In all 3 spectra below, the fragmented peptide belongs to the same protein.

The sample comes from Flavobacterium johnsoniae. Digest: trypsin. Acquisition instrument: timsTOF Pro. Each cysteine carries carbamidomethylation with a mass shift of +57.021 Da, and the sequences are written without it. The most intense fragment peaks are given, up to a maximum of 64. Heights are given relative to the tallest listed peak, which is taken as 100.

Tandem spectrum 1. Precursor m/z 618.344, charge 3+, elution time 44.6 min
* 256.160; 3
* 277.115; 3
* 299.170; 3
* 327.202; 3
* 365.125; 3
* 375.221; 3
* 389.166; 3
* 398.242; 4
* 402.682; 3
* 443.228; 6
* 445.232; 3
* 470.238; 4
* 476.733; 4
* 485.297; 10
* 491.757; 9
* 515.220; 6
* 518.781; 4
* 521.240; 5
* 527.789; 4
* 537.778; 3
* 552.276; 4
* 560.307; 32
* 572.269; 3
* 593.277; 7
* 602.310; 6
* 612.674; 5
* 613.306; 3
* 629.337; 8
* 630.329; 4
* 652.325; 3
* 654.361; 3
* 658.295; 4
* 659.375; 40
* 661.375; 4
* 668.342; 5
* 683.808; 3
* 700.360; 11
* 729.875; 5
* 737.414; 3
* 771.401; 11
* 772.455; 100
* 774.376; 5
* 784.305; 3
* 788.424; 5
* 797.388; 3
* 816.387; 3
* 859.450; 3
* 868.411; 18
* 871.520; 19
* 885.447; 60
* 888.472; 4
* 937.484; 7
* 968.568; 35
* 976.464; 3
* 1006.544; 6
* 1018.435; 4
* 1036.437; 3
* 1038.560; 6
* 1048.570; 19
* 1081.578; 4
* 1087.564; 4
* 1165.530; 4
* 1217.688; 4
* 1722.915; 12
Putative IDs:
* LPTGPYAANPVIVNALDK (high, 99%)
Labelled peaks:
375.22 y3+
560.31 y5+
659.38 y6+
772.46 y7+
871.52 y8+
968.57 y9+
629.34 b6+
700.36 b7+
771.40 b8+
885.45 b9+
1081.58 b11+
1722.92 y17-NH3+
868.41 b9-NH3+
612.67 precursor-NH3+++
299.17 internal NAL
327.20 internal IVN
398.24 internal IVNA

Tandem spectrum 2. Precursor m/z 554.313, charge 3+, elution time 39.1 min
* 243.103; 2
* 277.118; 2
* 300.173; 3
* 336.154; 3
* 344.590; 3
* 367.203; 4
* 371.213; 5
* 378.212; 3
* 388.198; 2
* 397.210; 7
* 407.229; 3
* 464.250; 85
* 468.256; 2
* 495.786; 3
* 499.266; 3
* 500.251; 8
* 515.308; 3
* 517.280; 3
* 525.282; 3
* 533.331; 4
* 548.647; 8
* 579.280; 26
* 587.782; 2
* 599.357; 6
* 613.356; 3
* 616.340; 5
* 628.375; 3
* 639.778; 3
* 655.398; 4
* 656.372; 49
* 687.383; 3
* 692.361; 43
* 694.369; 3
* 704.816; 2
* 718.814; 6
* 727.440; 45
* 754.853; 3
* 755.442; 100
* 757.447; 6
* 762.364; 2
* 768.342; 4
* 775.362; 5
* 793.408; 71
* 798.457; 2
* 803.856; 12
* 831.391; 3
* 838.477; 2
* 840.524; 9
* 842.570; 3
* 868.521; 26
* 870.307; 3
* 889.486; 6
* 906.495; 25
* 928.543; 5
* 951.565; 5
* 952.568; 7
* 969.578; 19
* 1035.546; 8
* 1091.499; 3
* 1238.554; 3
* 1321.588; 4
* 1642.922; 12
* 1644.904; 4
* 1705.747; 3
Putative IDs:
* LRDLTGVITIDPGYK (high, 99%)
Labelled peaks:
367.20 y3+
464.25 y4+
579.28 y5+
692.36 y6+
793.41 y7+
397.21 y7++
906.50 y8+
599.36 b5+
656.37 b6+
755.44 b7+
868.52 b8+
969.58 b9+
388.20 y7-H2O++
951.57 b9-H2O+
628.38 a6+
548.65 precursor-NH3+++

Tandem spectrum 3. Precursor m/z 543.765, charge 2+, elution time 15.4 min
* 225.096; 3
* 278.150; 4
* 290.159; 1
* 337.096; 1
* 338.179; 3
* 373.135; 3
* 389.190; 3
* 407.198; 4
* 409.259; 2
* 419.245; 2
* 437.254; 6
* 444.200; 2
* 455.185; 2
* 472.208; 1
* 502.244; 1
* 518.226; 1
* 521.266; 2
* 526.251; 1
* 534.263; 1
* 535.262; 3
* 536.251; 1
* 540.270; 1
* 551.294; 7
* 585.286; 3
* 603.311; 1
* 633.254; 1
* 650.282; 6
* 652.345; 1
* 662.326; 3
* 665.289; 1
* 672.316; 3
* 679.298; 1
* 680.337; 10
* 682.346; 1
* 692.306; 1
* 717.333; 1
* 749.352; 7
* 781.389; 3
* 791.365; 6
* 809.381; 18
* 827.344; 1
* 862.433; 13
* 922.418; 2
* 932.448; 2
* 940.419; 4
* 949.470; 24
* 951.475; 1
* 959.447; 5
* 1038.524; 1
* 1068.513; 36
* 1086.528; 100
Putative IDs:
* HSLVNEEMK (high, 99%)
Labelled peaks:
278.15 y2+
407.20 y3+
650.28 y5+
749.35 y6+
862.43 y7+
949.47 y8+
225.10 b2+
338.18 b3+
437.25 b4+
551.29 b5+
680.34 b6+
809.38 b7+
940.42 b8+
389.19 y3-H2O+
518.23 y4-H2O+
633.25 y5-NH3+
932.45 y8-NH3+
419.25 b4-H2O+
534.26 b5-NH3+
662.33 b6-H2O+
791.37 b7-H2O+
922.42 b8-H2O+
409.26 a4+
652.35 a6+
781.39 a7+
1086.53 precursor+
373.14 internal NEE
472.21 internal VNEE

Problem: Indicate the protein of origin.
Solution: Citrate synthase (SAMN05444388_103357, A0A1M5L6G4).

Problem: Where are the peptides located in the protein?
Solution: LRDLTGVITIDPGYK (33-47), HSLVNEEMK (110-118), LPTGPYAANPVIVNALDK (204-221).

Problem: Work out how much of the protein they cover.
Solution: Of the 425 residues in the protein, the peptides cover 42, or 10%.